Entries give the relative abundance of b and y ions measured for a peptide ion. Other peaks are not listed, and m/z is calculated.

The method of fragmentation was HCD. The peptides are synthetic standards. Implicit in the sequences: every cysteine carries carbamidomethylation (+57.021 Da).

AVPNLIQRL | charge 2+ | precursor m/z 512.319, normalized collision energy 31
x:427.266; h:100; assignment:y7++
x:853.525; h:67; assignment:y7
x:756.473; h:52; assignment:y6
x:642.430; h:43; assignment:y5
x:529.346; h:33; assignment:y4
x:416.262; h:31; assignment:y3
x:171.113; h:10; assignment:b2
x:268.166; h:9; assignment:b3
x:132.102; h:6; assignment:y1
x:288.203; h:4; assignment:y2

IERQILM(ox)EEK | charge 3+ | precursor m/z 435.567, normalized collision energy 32
x:596.306; h:100; assignment:y9++
x:527.294; h:87; assignment:b4
x:640.378; h:75; assignment:b5
x:552.233; h:64; assignment:y4
x:276.155; h:46; assignment:y2
x:665.317; h:35; assignment:y5
x:147.113; h:34; assignment:y1
x:531.784; h:31; assignment:y8++
x:399.235; h:23; assignment:b3
x:264.150; h:18; assignment:b4++
x:405.198; h:16; assignment:y3
x:753.462; h:10; assignment:b6
x:243.134; h:8; assignment:b2
x:320.692; h:5; assignment:b5++
x:333.162; h:4; assignment:y5++
x:778.401; h:4; assignment:y6

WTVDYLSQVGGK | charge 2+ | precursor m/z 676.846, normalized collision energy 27
x:1065.557; h:100; assignment:y10
x:966.489; h:78; assignment:y9
x:575.315; h:68; assignment:y6
x:688.399; h:55; assignment:y7
x:288.134; h:54; assignment:b2
x:851.462; h:40; assignment:y8
x:261.156; h:34; assignment:y3
x:1166.605; h:33; assignment:y11
x:360.224; h:19; assignment:y4
x:502.230; h:12; assignment:b4
x:488.283; h:11; assignment:y5
x:204.134; h:7; assignment:y2
x:147.113; h:5; assignment:y1
x:533.282; h:3; assignment:y10++
x:665.293; h:3; assignment:b5
x:778.377; h:3; assignment:b6
x:387.203; h:2; assignment:b3
x:1092.536; h:2; assignment:b9
x:1206.579; h:2; assignment:b11
x:993.468; h:1; assignment:b8

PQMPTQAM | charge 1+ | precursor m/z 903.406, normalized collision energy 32
x:226.119; h:100; assignment:b2
x:547.254; h:88; assignment:y5
x:357.159; h:54; assignment:b3
x:678.295; h:28; assignment:y6
x:349.154; h:13; assignment:y3
x:150.058; h:11; assignment:y1
x:683.318; h:10; assignment:b6
x:450.202; h:6; assignment:y4
x:754.355; h:6; assignment:b7
x:454.212; h:4; assignment:b4

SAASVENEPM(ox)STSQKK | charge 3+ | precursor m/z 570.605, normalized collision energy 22
x:776.370; h:100; assignment:y14++
x:740.851; h:53; assignment:y13++
x:647.801; h:30; assignment:y11++
x:159.076; h:27; assignment:b2
x:697.335; h:25; assignment:y12++
x:230.114; h:11; assignment:b3
x:583.280; h:7; assignment:y10++
x:317.146; h:5; assignment:b4
x:461.737; h:3; assignment:y8++
x:545.257; h:3; assignment:b6
x:811.888; h:3; assignment:y15++
x:416.214; h:2; assignment:b5
x:922.466; h:1; assignment:y8

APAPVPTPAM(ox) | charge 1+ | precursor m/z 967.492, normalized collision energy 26
x:532.244; h:100; assignment:y5
x:728.365; h:37; assignment:y7
x:334.143; h:30; assignment:y3
x:634.356; h:29; assignment:b7
x:436.255; h:18; assignment:b5
x:802.446; h:11; assignment:b9
x:799.402; h:9; assignment:y8
x:896.455; h:4; assignment:y9
x:169.097; h:2; assignment:b2
x:337.187; h:2; assignment:b4
x:533.308; h:2; assignment:b6
x:240.134; h:1; assignment:b3
x:435.191; h:1; assignment:y4
x:631.312; h:1; assignment:y6

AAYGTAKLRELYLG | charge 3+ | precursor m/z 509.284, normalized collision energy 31
x:692.385; h:100; assignment:y12++
x:669.364; h:66; assignment:b12++
x:143.081; h:52; assignment:b2
x:189.123; h:45; assignment:y2
x:587.833; h:44; assignment:b11++
x:610.854; h:41; assignment:y11++
x:727.904; h:28; assignment:y13++
x:531.291; h:18; assignment:b10++
x:863.499; h:13; assignment:y7
x:306.145; h:10; assignment:b3
x:582.343; h:8; assignment:y10++
x:991.594; h:8; assignment:y8
x:464.214; h:7; assignment:b5
x:750.414; h:7; assignment:y6
x:363.166; h:6; assignment:b4
x:496.300; h:6; assignment:y8++
x:725.906; h:6; assignment:b13++
x:1062.631; h:6; assignment:y9
x:352.187; h:5; assignment:y3
x:535.251; h:4; assignment:b6
x:1174.658; h:4; assignment:b11
x:1220.700; h:3; assignment:y11
x:1163.678; h:2; assignment:y10
x:1337.721; h:2; assignment:b12
x:466.769; h:1; assignment:b9++
x:1061.574; h:1; assignment:b10

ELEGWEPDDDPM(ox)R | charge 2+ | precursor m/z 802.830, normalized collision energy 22
x:861.341; h:100; assignment:y7
x:990.383; h:42; assignment:y8
x:744.320; h:29; assignment:b6
x:681.767; h:18; assignment:y11++
x:615.277; h:14; assignment:b5
x:1233.484; h:13; assignment:y10
x:419.207; h:12; assignment:y3
x:372.177; h:7; assignment:b3
x:1176.463; h:6; assignment:y9
x:243.134; h:5; assignment:b2
x:534.234; h:5; assignment:y4
x:429.198; h:4; assignment:b4
x:617.246; h:3; assignment:y10++
x:1186.453; h:3; assignment:b10
x:1362.527; h:3; assignment:y11
x:649.261; h:2; assignment:y5
x:738.309; h:2; assignment:y12++
x:764.288; h:2; assignment:y6
x:1071.427; h:2; assignment:b9
x:431.174; h:1; assignment:y7++
x:495.695; h:1; assignment:y8++
x:588.735; h:1; assignment:y9++

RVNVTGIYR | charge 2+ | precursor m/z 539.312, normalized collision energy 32
x:175.119; h:100; assignment:y1
x:740.441; h:83; assignment:b7
x:921.515; h:54; assignment:y8
x:627.357; h:51; assignment:b6
x:903.505; h:47; assignment:b8
x:822.447; h:46; assignment:y7
x:609.336; h:23; assignment:y5
x:570.336; h:14; assignment:b5
x:708.404; h:14; assignment:y6
x:508.288; h:13; assignment:y4
x:305.171; h:8; assignment:y5++
x:338.182; h:8; assignment:y2
x:469.288; h:8; assignment:b4
x:370.220; h:5; assignment:b3
x:256.177; h:4; assignment:b2
x:452.256; h:4; assignment:b8++
x:451.266; h:3; assignment:y3

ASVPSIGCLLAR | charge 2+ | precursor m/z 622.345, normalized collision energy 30
x:493.776; h:100; assignment:y9++
x:986.545; h:63; assignment:y9
x:689.376; h:29; assignment:y6
x:889.492; h:20; assignment:y8
x:802.460; h:15; assignment:y7
x:543.310; h:6; assignment:y10++
x:632.355; h:5; assignment:y5
x:159.076; h:3; assignment:b2
x:175.119; h:3; assignment:y1
x:246.156; h:2; assignment:y2
x:359.240; h:2; assignment:y3
x:472.324; h:2; assignment:y4
x:355.198; h:1; assignment:b4

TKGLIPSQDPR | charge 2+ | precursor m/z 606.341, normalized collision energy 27
x:272.172; h:100; assignment:y2
x:699.342; h:55; assignment:y6
x:940.510; h:53; assignment:b9
x:513.340; h:30; assignment:b5
x:982.532; h:25; assignment:y9
x:812.426; h:12; assignment:y7
x:230.150; h:10; assignment:b2
x:400.255; h:6; assignment:b4
x:925.510; h:3; assignment:y8
x:555.817; h:2; assignment:y10++
x:175.119; h:1; assignment:y1
x:287.171; h:1; assignment:b3

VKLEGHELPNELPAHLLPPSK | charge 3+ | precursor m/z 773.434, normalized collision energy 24
x:428.250; h:100; assignment:y4
x:959.567; h:100; assignment:y9
x:623.825; h:83; assignment:b11++
x:680.367; h:83; assignment:b12++
x:946.025; h:83; assignment:b17++
x:480.287; h:67; assignment:y9++
x:536.829; h:33; assignment:y10++
x:706.898; h:33; assignment:y13++
x:906.504; h:33; assignment:b8
x:1359.727; h:33; assignment:b12
x:889.483; h:17; assignment:b16++
x:1046.065; h:17; assignment:y19++